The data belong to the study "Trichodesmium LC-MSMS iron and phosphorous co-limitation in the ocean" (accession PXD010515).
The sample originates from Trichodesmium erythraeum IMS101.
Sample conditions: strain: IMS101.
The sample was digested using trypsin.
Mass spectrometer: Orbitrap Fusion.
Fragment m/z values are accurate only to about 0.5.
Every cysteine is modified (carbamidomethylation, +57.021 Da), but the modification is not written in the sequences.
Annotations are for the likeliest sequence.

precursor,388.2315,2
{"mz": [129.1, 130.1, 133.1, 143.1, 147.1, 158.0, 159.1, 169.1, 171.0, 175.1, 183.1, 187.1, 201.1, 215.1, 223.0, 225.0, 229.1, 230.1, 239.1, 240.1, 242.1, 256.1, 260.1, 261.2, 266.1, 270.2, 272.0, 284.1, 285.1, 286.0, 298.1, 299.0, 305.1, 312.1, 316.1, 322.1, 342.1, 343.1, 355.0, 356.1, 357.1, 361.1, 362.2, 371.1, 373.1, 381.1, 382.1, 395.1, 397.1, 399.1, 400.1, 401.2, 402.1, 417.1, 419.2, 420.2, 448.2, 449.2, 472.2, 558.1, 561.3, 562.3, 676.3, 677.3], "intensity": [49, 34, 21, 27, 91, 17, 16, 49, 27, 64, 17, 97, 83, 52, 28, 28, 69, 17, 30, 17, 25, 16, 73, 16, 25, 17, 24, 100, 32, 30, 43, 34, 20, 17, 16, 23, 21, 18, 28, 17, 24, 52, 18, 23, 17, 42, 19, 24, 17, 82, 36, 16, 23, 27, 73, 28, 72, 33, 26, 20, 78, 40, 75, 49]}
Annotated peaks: 147.1 (y1 +K) | 260.1 (y2 +L) | 361.1 (y3 +T) | 448.2 (y4 +S) | 561.3 (y5 +L) | 676.3 (y6 +D) | 215.1 (b2 +VD) | 242.1 (y2-H2O) | 397.1 (b4-H2O) | 187.1 (a2) | 362.2 (y3 isotope)
Candidate: VDLSTLK (high, 99%)
Chemical formula: C34H62N8O12; Precursor error: -0.4 ppm; Share of listed intensity explained: 28%; Bond coverage: 6 of 6